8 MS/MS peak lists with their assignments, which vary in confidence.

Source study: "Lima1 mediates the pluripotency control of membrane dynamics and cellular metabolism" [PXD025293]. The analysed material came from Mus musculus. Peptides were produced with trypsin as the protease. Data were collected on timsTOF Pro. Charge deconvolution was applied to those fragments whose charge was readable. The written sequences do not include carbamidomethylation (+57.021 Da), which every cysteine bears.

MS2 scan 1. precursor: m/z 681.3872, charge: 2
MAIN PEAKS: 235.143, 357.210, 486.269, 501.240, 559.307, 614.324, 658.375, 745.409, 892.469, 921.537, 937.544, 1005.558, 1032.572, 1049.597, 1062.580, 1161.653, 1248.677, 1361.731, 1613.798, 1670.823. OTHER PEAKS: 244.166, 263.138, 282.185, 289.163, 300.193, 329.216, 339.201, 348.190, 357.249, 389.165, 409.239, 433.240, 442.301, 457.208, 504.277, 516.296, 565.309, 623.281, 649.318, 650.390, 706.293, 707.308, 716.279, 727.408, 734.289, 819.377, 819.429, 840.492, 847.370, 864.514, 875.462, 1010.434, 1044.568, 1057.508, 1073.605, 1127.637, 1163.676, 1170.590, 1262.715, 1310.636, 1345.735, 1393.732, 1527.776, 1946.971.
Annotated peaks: 244.166 y2, 282.185 b3-18, 300.193 b3, 329.216 a4, 339.201 b4-18, 348.190 internal LFS, 357.210 b4, 357.249 y3, 389.165 internal SVSD, 559.307 y5, 658.375 y6, 745.409 y7, 892.469 y8, 1005.558 y9, 1044.568 y10-18, 1062.580 y10, 1161.653 y11, 1248.677 y12
Matches:
1. ISVGLFSVSDLPK, probability 99%
Precursor mass error: -0.3 ppm | Cleavages seen: 10 of 12 | Protein match: Acidic leucine-rich nuclear phosphoprotein 32 family member B (Anp32b, Q9EST5) | Residues: 50-62

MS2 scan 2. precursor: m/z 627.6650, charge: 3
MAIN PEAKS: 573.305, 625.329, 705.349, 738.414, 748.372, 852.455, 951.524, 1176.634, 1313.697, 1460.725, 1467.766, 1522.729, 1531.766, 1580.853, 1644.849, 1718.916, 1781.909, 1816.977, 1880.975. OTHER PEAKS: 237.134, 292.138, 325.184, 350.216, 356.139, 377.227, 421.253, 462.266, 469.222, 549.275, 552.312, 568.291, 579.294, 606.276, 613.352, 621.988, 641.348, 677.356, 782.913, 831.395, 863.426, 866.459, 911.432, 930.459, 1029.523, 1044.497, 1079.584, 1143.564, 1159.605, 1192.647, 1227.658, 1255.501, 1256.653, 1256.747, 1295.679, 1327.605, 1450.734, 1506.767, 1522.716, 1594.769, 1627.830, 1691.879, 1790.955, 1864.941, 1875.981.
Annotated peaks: 237.134 b2, 325.184 internal PQV, 350.216 b3, 356.139 internal AM(ox)H, 421.253 b4, 462.266 y4, 469.222 internal HIAM(ox), 552.312 internal PQVNI, 568.291 b5, 621.988 p-17^3, 625.329 y5, 641.348 b6-64, 677.356 a6, 705.349 b6, 738.414 y6, 852.455 y7, 866.459 b8-64, 930.459 b8, 951.524 y8, 1029.523 b9, 1079.584 y9, 1143.564 b10, 1159.605 y10-17, 1176.634 y10, 1256.653 b11, 1295.679 y11-18, 1313.697 y11, 1460.725 y12, 1467.766 y13-64, 1531.766 y13, 1580.853 y14-64, 1627.830 y14-17, 1644.849 y14, 1781.909 y15, 1880.975 p
Matches:
1. VHIAM(ox)HPQVNIYSVTR, probability 99%
Precursor mass error: +0.3 ppm | Cleavages seen: 12 of 15 | Protein match: Fascin (Fscn1, Q61553) | Residues: 134-149

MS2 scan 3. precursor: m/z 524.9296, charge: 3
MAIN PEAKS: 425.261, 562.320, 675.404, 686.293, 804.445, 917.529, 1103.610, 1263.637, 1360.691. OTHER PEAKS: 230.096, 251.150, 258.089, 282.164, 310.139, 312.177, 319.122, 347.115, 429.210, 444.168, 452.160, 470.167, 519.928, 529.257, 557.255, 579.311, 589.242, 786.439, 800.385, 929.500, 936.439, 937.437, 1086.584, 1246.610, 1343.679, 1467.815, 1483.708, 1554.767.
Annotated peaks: 230.096 internal PC-28, 251.150 internal IH, 258.089 internal PC, 310.139 b3, 312.177 y2, 319.122 internal CW-28, 347.115 internal CW, 425.261 y3, 429.210 internal WIE, 444.168 internal PCW, 452.160 b4-18, 470.167 b4, 557.255 internal PCWI, 562.320 y4, 589.242 internal CWIE, 675.404 y5, 686.293 internal PCWIE, 786.439 y6-18, 804.445 y6, 917.529 y7, 1086.584 y8-17, 1103.610 y8, 1246.610 y9-17, 1263.637 y9, 1360.691 y10
Matches:
1. (pyro)-ETPCWIEIHLHR, probability 70%
2. another sequence or form, probability 30%

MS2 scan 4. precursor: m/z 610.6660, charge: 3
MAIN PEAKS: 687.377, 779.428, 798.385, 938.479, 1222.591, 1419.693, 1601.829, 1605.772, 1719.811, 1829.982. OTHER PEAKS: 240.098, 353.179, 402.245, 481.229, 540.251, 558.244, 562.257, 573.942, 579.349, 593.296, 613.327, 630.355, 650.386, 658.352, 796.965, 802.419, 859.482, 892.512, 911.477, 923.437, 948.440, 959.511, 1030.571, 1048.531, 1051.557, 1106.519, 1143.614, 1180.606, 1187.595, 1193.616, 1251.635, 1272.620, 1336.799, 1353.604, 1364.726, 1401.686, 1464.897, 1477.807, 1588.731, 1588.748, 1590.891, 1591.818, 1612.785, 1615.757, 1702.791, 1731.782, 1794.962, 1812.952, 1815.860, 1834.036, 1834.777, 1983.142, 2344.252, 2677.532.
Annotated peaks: 240.098 b2, 353.179 b3, 402.245 y3, 579.349 b5, 613.327 y5-17, 630.355 y5, 650.386 b6, 687.377 y6, 779.428 b7, 892.512 b8, 938.479 y8, 1051.557 y9, 1143.614 b10, 1180.606 y10, 1251.635 y11, 1364.726 y12, 1477.807 y13, 1590.891 y14, 1829.982 p
Matches:
1. QE(-h2o)LILAEIHNGVEQVR, probability 85%
2. another sequence or form, probability 15%
Precursor mass error: -1.8 ppm | Cleavages seen: 10 of 15 | Protein match: Aminoacyl tRNA synthase complex-interacting multifunctional protein 1 (Aimp1, P31230) | Residues: 64-79

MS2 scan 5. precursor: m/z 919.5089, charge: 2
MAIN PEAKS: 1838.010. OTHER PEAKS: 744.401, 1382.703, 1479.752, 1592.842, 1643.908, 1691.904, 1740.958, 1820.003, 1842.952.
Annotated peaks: 744.401 b7, 1479.752 b14, 1592.842 b15, 1643.908 y15, 1691.904 b16, 1740.958 y16, 1838.010 p
Matches:
1. PPPTHTLPTHLSAEIVK, probability 90%
Precursor mass error: -3.6 ppm | Cleavages seen: 6 of 16 | Protein match: Guanine nucleotide-binding protein-like 3-like protein (Gnl3l, Q6PGG6) | Residues: 397-413

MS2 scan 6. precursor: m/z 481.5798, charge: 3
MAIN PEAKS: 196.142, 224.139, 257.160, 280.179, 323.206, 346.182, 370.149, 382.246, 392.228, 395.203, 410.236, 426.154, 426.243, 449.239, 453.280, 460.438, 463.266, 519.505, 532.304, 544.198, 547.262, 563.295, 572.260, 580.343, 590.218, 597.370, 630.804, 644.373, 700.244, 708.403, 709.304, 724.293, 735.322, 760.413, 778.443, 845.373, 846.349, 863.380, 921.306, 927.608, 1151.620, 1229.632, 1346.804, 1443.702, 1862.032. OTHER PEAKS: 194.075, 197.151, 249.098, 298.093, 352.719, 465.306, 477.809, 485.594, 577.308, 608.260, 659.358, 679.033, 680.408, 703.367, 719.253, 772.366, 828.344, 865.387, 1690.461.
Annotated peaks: 224.139 b2-18, 257.160 y2-18, 323.206 b3-18, 382.246 a4, 392.228 b4-18, 395.203 y3-17, 410.236 b4, 426.154 internal CHQ, 463.266 b5-18, 572.260 y4, 580.343 b6, 680.408 a7, 708.403 b7, 735.322 y5, 846.349 y6-17, 863.380 y6
Matches:
1. QIVS(-h2o)AVQYCHQK, probability 35%
2. another sequence or form, probability 65%

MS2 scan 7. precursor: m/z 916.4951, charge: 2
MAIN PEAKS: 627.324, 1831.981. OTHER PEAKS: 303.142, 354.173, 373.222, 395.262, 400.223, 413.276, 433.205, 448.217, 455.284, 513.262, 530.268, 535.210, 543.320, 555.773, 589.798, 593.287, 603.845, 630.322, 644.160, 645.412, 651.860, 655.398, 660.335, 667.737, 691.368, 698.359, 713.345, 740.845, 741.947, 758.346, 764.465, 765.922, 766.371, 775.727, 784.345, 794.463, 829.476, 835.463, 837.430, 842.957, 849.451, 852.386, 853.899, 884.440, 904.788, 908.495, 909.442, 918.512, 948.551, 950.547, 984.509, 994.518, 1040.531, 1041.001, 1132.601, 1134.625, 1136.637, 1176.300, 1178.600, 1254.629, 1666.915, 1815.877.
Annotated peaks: 303.142 y2, 395.262 b4-18, 413.276 b4, 530.268 y4, 627.324 y5, 651.860 b12^2, 655.398 b6, 698.359 y6, 884.440 y7, 948.551 b9, 1040.531 y9, 1134.625 b10, 1666.915 b15, 1831.981 p
Matches:
1. VLLSLEHGVWAPNLHF, probability 99%
Precursor mass error: -1.3 ppm | Cleavages seen: 9 of 15 | Protein match: Fatty acid synthase (Fasn, P19096) | Residues: 344-359

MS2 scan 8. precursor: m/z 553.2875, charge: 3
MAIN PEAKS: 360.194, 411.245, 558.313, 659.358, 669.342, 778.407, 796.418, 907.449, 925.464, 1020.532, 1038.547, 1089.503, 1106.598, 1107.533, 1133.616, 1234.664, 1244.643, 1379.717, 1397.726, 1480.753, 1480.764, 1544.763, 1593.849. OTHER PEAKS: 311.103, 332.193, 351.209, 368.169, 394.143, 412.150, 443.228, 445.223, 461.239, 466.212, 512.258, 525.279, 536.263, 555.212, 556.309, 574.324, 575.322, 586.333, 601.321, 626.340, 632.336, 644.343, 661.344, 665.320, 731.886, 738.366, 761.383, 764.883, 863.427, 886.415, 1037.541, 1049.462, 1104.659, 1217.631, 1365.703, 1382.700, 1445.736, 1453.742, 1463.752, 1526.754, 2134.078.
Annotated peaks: 311.103 internal M(ox)Y, 394.143 internal M(ox)YT-18, 411.245 y3, 412.150 internal M(ox)YT, 445.223 y7-18^2, 461.239 b4-64, 558.313 y4, 574.324 b5-64, 659.358 y5, 778.407 y6-18, 796.418 y6, 907.449 y7, 1020.532 y8, 1133.616 y9, 1217.631 y10-17, 1234.664 y10, 1379.717 y11-18, 1397.726 y11, 1480.764 y12-64, 1526.754 y12-18, 1544.763 y12
Matches:
1. IM(ox)YTILE(-h2o)HTFHVR, probability 60%
2. IM(ox)YT(-h2o)ILEHTFHVR, probability 15%
3. another sequence or form, probability 25%
Same sequence; the site is what is uncertain.